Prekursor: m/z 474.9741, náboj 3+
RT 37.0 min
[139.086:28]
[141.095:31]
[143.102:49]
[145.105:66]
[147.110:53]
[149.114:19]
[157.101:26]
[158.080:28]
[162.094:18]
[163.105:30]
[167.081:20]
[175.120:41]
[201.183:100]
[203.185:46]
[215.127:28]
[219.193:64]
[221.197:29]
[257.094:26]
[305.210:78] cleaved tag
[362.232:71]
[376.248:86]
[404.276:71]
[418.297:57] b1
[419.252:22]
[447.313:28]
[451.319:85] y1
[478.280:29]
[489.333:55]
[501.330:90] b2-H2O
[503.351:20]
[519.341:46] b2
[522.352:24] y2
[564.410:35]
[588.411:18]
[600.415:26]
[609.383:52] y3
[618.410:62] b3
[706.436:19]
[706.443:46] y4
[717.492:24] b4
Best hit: [iTRAQ8plex]-ITVVPSAK[iTRAQ8plex], probability 99%
Protein match: GTP-binding protein 4 (GTPBP4, Q9BZE4); Residues: 9-16; Organism: Homo sapiens; Precursor neutral mass: 1421.900 Da

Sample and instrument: Species sampled: Homo sapiens. Proteolysis: trypsin. What were the spectra measured on? TripleTOF 5600.